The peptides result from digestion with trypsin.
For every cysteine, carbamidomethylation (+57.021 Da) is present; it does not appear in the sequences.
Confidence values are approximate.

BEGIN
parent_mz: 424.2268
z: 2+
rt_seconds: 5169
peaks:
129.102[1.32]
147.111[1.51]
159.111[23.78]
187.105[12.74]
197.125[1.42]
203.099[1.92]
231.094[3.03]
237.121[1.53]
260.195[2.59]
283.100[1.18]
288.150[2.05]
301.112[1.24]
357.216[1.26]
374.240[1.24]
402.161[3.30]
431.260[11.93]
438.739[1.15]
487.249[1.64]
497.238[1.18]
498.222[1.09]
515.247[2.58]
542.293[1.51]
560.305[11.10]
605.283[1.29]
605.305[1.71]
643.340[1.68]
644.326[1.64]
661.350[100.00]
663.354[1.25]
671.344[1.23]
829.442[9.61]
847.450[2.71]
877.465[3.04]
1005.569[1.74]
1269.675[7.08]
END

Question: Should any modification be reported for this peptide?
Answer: None.

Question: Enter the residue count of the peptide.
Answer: A total of 8 residues.

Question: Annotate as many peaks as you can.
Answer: y(1)-H2O = 129.102 | y(1) = 147.111 | a(2) = 159.111 | b(2) = 187.105 | int. TE = 231.094 | y(2) = 260.195 | int. EGN-H2O = 283.100 | b(3) = 288.150 | int. EGN = 301.112 | y(3)-NH3 = 357.216 | y(3) = 374.240 | int. TEGN = 402.161 | y(4) = 431.260 | y(5)-H2O = 542.293 | y(5) = 560.305 | y(6)-H2O = 643.340 | y(6)-NH3 = 644.326 | y(6) = 661.350 | precursor = 847.450

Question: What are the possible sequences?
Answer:
  SVTEGNLK (very high)